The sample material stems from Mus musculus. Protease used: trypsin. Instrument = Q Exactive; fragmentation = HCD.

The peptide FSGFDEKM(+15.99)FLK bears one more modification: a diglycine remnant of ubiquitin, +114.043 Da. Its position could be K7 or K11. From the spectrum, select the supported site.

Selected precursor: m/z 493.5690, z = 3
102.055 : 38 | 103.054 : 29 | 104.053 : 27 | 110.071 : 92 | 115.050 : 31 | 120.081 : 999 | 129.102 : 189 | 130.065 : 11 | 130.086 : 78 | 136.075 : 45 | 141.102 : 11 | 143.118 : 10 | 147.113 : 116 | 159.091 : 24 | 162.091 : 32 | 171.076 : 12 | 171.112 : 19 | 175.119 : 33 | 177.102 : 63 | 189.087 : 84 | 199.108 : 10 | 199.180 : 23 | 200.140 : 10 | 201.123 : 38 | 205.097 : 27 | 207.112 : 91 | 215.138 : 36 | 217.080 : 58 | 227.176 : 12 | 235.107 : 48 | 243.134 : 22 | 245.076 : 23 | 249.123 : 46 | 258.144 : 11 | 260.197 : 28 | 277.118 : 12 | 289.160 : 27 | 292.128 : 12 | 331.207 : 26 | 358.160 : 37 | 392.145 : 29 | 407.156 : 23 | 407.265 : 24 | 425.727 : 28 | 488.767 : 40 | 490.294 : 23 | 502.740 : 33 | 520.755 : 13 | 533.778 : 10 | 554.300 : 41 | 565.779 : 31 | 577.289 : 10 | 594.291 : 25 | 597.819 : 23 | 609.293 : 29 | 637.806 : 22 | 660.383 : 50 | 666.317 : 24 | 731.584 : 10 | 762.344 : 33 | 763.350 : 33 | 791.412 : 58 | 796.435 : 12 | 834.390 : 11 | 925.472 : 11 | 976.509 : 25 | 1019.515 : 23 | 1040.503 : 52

The evidence from y1+ at 147.113, y2+ at 260.197 and y4+ at 554.300 fits K7 and not K11. The modification is placed on K7, which gives FSGFDEK(+114.04)M(+15.99)FLK.

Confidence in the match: confident
What each peak is: 102.06 = imm. E | 104.05 = imm. M | 120.08 = imm. F | 129.10 = y1-H2O+ | 130.09 = y1-NH3+ | 147.11 = y1+ | 177.10 = internal-GF-CO | 205.10 = internal-GF | 207.11 = a2+ | 217.08 = internal-DE-CO | 235.11 = b2+ | 245.08 = internal-DE | 260.20 = y2+ | 292.13 = b3+ | 392.15 = internal-FDE | 407.16 = internal-SGFD | 407.27 = y3+ | 520.76 = y7++ | 554.30 = y4+ | 594.29 = y8++ | 666.32 = y10++ | 796.44 = y5+ | 925.47 = y6+ | 976.51 = y7-CH4SO+ | 1040.50 = y7+